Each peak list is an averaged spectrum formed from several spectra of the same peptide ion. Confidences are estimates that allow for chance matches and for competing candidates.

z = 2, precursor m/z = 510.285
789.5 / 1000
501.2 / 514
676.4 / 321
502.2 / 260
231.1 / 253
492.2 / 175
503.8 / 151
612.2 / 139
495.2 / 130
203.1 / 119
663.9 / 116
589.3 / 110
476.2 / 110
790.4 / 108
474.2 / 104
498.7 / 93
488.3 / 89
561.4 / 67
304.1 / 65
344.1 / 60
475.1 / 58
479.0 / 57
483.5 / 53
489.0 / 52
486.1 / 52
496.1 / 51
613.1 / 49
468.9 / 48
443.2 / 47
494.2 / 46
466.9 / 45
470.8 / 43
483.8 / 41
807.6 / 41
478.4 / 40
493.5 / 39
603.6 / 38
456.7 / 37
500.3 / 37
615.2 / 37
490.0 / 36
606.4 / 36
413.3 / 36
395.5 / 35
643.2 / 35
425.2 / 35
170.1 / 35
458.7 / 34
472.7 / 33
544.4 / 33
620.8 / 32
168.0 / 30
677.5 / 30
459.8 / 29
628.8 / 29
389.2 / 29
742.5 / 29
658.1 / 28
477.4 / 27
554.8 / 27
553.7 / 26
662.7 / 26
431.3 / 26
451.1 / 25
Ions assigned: a2 (203.1), b2 (231.1), b3 (344.1), y3 (389.2), b4 (431.3), y4 (476.2), y4 13C (477.4), parent-H2O 2+ (501.2), b5 (544.4), y5 (589.3), y6 (676.4), y6 13C (677.5), y7 (789.5), y7 13C (790.4)
Call: TELSLSLEK
How sure: very strong, 99%
Modified residues: none
Molecular formula: C44H78N10O17
Intensity explained: 49%
Bond coverage: 5 of 8
Protein match: E3 ubiquitin-protein ligase brl2 (brl2, O74563)
Organism: Schizosaccharomyces pombe
Stretches of unproven order: T1-E2, L7-K9

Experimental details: The sample was obtained from Schizosaccharomyces pombe. Peptide fragmentation: CID. Fragment masses are of low resolution, good to about 0.5 m/z.